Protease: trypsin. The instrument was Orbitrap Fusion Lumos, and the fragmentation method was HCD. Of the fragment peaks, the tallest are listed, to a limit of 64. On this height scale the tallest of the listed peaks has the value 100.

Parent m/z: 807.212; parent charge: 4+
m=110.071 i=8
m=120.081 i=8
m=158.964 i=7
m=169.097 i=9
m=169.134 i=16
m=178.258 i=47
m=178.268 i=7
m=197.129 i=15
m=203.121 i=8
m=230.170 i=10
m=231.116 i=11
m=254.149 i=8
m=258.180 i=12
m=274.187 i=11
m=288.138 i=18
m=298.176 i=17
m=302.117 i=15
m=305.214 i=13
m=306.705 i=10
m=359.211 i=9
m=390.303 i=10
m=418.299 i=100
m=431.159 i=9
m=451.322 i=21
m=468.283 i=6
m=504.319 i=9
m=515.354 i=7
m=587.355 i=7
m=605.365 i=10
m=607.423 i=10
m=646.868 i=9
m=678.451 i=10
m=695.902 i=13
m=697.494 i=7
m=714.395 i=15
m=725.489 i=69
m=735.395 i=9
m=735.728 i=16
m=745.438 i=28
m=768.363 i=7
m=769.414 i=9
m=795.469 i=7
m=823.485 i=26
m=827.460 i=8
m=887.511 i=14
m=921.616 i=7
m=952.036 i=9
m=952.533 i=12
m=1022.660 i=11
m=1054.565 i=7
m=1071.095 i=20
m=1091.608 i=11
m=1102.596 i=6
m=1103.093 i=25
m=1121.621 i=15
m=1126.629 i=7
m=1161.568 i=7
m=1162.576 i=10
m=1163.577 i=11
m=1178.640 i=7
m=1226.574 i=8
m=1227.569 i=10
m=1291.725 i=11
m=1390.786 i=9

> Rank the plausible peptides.
[TMTpro]-LPPLPVTPGM[Oxidation]EGAGVVVAVGEGVGDRK[TMTpro] (confidence 0.98)

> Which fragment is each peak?
PV-CO internal 169.13 | PV internal 197.13 | PVT internal 298.18 | PGM[Oxidation] internal 302.12 | intact tag 305.21 | a1 390.30 | b1 418.30 | PGM[Oxidation]E internal 431.16 | y1 451.32 | y6 2+ 468.28 | PPLPV internal 504.32 | b2 515.35 | PPLPVT internal 605.37 | y2 607.42 | y11 2+ 695.90 | a4 697.49 | b4 725.49 | y20 3+ 735.40 | y20 3+ isotope 735.73 | y12 2+ 745.44 | y14 2+ 823.49 | y16 2+ 887.51 | b6 921.62 | y17 2+ 952.04 | y17 2+ isotope 952.53 | b7 1022.66 | y20 2+ 1102.60 | y8 1121.62 | y10 1291.73 | y11 1390.79

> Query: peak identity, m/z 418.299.
m/z 418.299 is labelled b1, which refers to the first residue (L), charge 1+.

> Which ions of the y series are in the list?
y1, y2, y6, y8, y10, y11, y12, y14, y16, y17 and y20.